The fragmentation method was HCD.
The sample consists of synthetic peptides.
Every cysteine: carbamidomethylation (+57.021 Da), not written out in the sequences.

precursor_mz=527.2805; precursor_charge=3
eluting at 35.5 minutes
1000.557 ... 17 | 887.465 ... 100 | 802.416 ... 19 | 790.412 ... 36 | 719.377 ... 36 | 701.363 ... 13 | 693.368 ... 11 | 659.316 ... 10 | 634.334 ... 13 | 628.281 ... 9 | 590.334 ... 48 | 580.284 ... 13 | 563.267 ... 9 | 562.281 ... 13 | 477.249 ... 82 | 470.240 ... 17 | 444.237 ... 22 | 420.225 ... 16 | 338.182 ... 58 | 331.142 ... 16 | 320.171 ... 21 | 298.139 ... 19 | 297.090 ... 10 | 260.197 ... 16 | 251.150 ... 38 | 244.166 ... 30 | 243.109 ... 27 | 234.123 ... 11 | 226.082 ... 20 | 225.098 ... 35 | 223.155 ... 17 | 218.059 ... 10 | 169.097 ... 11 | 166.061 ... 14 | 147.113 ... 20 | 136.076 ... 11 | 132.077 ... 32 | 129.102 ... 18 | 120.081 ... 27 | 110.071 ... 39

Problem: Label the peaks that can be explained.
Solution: 147.11 [y1 +K], 260.20 [y2 +L], 420.23 [y3 +C], 477.25 [y4 +G], 590.33 [y5 +I], 719.38 [y6 +E], 887.47 [y8 +PA], 444.24 [y8^2+], 1000.56 [y9 +L], 243.11 [b2 +NQ], 580.28 [b5 +ISH], 693.37 [b6 +L], 129.10 [y1-H2O], 701.36 [y6-H2O], 225.10 [b2-H2O], 226.08 [b2-NH3], 338.18 [b3-H2O], 790.41 [parent^2+], 169.10 [PA internal], 218.06 [GC internal], 223.16 [HL-CO internal], 251.15 [HL internal], 298.14 [PAE internal], 331.14 [IGC internal], 110.07 [imm. H]

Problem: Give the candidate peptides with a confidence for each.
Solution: NQISHLPAEIGCLK, probability 98%

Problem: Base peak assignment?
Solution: The identity of the m/z 887.465 peak is y8: the last 8 residues (PAEIGCLK), charge 1+.

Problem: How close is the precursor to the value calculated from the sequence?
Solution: The calculated m/z equals 527.2802; accordingly, the error equals +0.5 ppm.

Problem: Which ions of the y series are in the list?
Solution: y1, y2, y3, y4, y5, y6, y8 and y9.

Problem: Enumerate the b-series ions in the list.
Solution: b2, b5 and b6.